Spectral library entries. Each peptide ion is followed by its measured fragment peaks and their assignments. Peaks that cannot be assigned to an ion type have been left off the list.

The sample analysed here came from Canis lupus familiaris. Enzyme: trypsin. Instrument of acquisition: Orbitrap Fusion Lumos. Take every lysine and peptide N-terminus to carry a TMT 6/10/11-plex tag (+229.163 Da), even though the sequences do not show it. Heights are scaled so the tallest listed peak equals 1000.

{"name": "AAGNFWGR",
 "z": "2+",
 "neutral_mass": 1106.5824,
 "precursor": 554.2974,
 "mz": [543.309, 690.377, 159.091, 230.170, 662.383, 175.119, 807.390, 301.207, 273.212, 158.092, 120.080, 515.314, 401.193, 429.266, 372.244, 736.352, 848.462, 215.113, 876.456, 418.220, 112.087, 565.288, 662.308, 243.109, 306.159, 232.140, 344.250, 390.177, 548.264, 334.155, 319.140, 679.330, 448.197, 790.364, 157.108, 234.124, 262.118],
 "intensity": [1000, 756, 669, 601, 528, 420, 321, 261, 193, 182, 178, 153, 147, 145, 143, 135, 124, 108, 92, 91, 82, 81, 78, 77, 76, 71, 64, 46, 46, 40, 36, 35, 34, 29, 28, 25, 24],
 "label": ["b4", "b5", "W immonium", "intact tag", "a5", "y1", "y7", "b1", "a1", "y1-NH3", "F immonium", "a4", "y3-NH3", "b3", "b2", "y6", "a6", "y2-NH3", "b6", "y3", "R-NH3 immonium", "y4", "y5-NH3", "int. AGN", "int. FW-CO", "y2", "a2", "int. AGNF", "y4-NH3", "int. FW", "int. GNF", "y5", "int. NFW", "y7-NH3", "y1-H2O", "int. NF-CO", "int. NF"]}
ID confidence: 99%

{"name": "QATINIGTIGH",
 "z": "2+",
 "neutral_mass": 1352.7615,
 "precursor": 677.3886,
 "mz": [757.441, 213.098, 156.077, 530.314, 643.399, 230.170, 927.547, 1028.596, 870.526, 110.071, 358.229, 429.267, 195.087, 1010.583, 1000.600, 326.182, 1198.700, 842.528, 615.403, 1123.665, 512.303, 200.139, 330.234, 729.447, 484.251, 502.320, 625.387, 228.134, 427.230, 401.272, 1011.566, 466.240, 409.220],
 "intensity": [1000, 902, 804, 489, 375, 333, 329, 315, 310, 281, 227, 195, 174, 154, 118, 105, 102, 101, 89, 78, 76, 56, 56, 55, 55, 52, 52, 50, 44, 37, 37, 37, 31],
 "label": ["b5", "y2", "y1", "b3", "b4", "intact tag", "b7", "b8", "b6", "H immonium", "b1", "b2", "y2-H2O", "b8-H2O", "a8", "y3", "b10", "a6", "a4", "b9-H2O", "b3-H2O", "int. IN-CO", "a1", "a5", "y5", "a3", "b4-H2O", "int. IN", "y4", "a2", "b8-NH3", "y5-H2O", "y4-H2O"]}
ID confidence: 99%

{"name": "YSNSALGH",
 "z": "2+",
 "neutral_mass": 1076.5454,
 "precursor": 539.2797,
 "mz": [752.379, 156.076, 681.341, 213.098, 724.384, 922.483, 110.071, 865.462, 594.308, 230.170, 195.087, 663.330, 653.346, 393.234, 837.467, 734.368, 480.266, 326.182, 365.239, 566.314, 894.490, 452.271, 530.276, 397.220, 904.468, 462.256, 576.299, 847.451, 484.251, 308.172, 360.152],
 "intensity": [1000, 983, 749, 671, 405, 364, 347, 332, 260, 257, 198, 197, 164, 147, 137, 108, 97, 93, 55, 50, 30, 26, 23, 18, 18, 16, 15, 15, 14, 12, 12],
 "label": ["b5", "y1", "b4", "y2", "a5", "b7", "H immonium", "b6", "b3", "intact tag", "y2-H2O", "b4-H2O", "a4", "b1", "a6", "b5-H2O", "b2", "y3", "a1", "a3", "a7", "a2", "prec-H2O(2+)", "y4", "b7-H2O", "b2-H2O", "b3-H2O", "b6-H2O", "y5", "y3-H2O", "int. SNSA"]}
ID confidence: 99%